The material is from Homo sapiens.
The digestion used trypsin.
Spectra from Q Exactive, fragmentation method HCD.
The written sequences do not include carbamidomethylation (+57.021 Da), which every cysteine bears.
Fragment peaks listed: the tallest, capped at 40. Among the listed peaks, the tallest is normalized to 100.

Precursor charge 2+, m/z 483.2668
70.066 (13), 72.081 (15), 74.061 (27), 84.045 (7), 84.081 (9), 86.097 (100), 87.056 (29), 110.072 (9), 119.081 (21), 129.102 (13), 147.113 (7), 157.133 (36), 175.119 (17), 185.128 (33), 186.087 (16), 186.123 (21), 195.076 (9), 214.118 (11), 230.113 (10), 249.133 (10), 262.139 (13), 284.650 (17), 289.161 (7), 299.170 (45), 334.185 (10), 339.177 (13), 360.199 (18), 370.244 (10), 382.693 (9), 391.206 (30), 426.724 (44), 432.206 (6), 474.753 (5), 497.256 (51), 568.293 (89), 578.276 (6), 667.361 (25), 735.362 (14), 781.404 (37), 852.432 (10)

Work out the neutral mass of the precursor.
Applying (m/z − 1.00728) × 2 yields 964.519 Da.

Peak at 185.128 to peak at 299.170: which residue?
With a residue mass of 114.043, asparagine (N) matches the gap of 114.042.

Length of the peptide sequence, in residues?
The peptide has 9 residues.

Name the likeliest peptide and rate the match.
LANVAHANR
Estimated probability: 99%

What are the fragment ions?
86.097 = immonium L/I | 568.293 = y5 | 497.256 = y4 | 299.170 = b3 | 426.724 = y8(2+) | 781.404 = y7 | 157.133 = a2 | 185.128 = b2 | 391.206 = y7(2+) | 87.056 = immonium N | 667.361 = y6 | 186.123 = internal-NV-28 | 360.199 = y3 | 175.119 = y1 | 284.650 = y5(2+) | 186.087 = internal-AN | 72.081 = immonium V | 214.118 = internal-NV | 334.185 = y6(2+) | 249.133 = y4(2+) | 382.693 = y7-17(2+) | 110.072 = immonium H | 289.161 = y2 | 474.753 = precursor-17(2+)

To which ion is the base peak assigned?
m/z 86.097 corresponds to immonium L/I, i.e. the immonium ion of leucine or isoleucine.

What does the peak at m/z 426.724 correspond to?
m/z 426.724 is labelled y8(2+), which refers to the last 8 residues (ANVAHANR), charge 2+.

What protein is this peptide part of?
Keratin, type I cuticular Ha7 (KRT37, O76014), residues 46 to 54 (not unique: other genes encoding it, 1).